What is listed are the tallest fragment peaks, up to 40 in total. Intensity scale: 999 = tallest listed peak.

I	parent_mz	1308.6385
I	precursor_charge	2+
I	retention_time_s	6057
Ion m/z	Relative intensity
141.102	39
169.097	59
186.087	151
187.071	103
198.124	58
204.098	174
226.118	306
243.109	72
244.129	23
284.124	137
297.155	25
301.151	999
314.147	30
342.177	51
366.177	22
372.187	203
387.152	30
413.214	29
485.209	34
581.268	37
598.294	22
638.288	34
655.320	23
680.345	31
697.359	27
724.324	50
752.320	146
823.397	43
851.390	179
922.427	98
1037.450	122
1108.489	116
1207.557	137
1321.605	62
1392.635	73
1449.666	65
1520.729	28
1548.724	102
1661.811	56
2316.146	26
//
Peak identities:
| m/z | ion |
|---|---|
| 141.102 | int. AP-CO |
| 169.097 | int. AP |
| 186.087 | y2-H2O |
| 187.071 | y2-NH3 |
| 198.124 | int. PQ-CO |
| 204.098 | y2 |
| 226.118 | int. PQ |
| 243.109 | int. NQ |
| 244.129 | a3 |
| 284.124 | y3-NH3 |
| 297.155 | int. APQ |
| 301.151 | y3 |
| 314.147 | int. ANQ |
| 342.177 | int. NQV |
| 366.177 | int. VEH |
| 372.187 | y4 |
| 387.152 | b4 |
| 413.214 | int. ANQV |
| 724.324 | a7 |
| 752.320 | b7 |
| 823.397 | a8 |
| 851.390 | b8 |
| 922.427 | b9 |
| 1037.450 | b10 |
| 1108.489 | b11 |
| 1207.557 | b12 |
| 1321.605 | b13 |
| 1392.635 | b14 |
| 1449.666 | b15 |
| 1520.729 | a16 |
| 1548.724 | b16 |
| 1661.811 | b17 |
Top hit: DGVDVEHVADAVNAGVLGNANQVAPQG
Match probability: 99%
Molecular formula: C109H174N34O41; Calculated mass: 2615.2576 Da; Backbone bonds with an ion: 15 of 26; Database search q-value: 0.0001; From protein: Uncharacterized protein (AFUA_4G09310, Q4WPH8); Termini: one end was not made by the enzyme; Residues the ladder does not order: D1-D4, V5-H7, G18-V23, Q26-G27

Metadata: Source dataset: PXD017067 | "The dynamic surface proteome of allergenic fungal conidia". Sample conditions: strain: CEA10; material: resting conidia. The protease here was trypsin. MS instrument: Q Exactive.